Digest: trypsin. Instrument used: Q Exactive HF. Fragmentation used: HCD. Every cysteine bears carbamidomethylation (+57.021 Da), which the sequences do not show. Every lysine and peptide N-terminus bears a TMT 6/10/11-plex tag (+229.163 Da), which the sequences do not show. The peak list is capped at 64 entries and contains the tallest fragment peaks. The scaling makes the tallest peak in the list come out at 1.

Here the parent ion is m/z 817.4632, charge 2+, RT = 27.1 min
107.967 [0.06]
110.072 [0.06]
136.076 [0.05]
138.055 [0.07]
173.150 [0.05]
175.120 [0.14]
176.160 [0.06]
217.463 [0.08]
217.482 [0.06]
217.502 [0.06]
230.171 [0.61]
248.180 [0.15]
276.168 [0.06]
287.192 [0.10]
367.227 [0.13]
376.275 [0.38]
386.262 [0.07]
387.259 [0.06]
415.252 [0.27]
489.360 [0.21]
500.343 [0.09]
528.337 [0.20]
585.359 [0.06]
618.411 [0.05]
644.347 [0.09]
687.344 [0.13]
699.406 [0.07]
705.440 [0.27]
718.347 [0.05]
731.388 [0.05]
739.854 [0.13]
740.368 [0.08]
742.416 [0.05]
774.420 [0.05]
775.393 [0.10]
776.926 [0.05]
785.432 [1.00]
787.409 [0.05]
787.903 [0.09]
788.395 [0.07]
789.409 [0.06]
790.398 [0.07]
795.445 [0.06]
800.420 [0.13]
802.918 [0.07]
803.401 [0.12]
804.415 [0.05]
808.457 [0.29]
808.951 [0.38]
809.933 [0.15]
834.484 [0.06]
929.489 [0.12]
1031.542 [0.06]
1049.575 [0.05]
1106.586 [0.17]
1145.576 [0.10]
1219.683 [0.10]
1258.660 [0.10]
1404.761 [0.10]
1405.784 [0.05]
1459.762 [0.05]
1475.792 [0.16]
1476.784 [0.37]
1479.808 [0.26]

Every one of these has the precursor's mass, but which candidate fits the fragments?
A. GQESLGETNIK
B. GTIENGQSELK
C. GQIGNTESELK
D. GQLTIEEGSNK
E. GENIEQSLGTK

C. The b and y ion matches total 7 for A, 8 for B, 16 for C, 7 for D and 3 for E.

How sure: 0.99
Peaks accounted for: cleaved tag at 230.17; b1 at 287.19; y1 at 376.28; a2 at 387.26; b2 at 415.25; y2 at 489.36; a3 at 500.34; b3 at 528.34; b4 at 585.36; y3 at 618.41; b5 at 699.41; y4 at 705.44; prec-H2O++ at 808.46; prec-NH3++ at 808.95; y5 at 834.48; b7 at 929.49; y7-H2O at 1031.54; y7 at 1049.58; y8 at 1106.59; b9 at 1145.58; y9 at 1219.68; b10 at 1258.66